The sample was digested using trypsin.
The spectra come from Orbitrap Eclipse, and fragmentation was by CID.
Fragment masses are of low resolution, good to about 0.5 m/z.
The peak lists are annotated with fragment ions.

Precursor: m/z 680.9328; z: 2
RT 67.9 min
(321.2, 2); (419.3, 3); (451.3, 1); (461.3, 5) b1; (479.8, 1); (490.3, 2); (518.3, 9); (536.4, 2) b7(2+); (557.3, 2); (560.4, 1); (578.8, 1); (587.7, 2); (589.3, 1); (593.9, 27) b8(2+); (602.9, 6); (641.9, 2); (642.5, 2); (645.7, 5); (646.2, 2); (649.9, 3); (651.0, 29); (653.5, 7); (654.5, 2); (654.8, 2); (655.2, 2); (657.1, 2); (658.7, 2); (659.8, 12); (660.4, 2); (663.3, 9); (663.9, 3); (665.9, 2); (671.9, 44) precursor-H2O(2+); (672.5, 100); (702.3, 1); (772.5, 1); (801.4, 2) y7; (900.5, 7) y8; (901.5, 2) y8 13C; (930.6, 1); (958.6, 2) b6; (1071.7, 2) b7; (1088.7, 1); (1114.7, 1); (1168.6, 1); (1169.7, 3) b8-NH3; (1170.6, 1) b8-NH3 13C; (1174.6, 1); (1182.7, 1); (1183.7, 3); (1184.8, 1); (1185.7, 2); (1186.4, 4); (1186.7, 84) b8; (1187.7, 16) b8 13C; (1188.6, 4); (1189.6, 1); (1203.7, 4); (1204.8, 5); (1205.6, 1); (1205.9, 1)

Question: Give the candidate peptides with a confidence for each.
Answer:
1. [+304.2071]-RVVLSVLDR [very strong]

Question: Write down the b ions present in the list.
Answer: b1, b6, b7 and b8.

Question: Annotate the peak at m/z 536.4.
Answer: m/z 536.4 = b7(2+); the first 7 residues (RVVLSVL), charge 2+.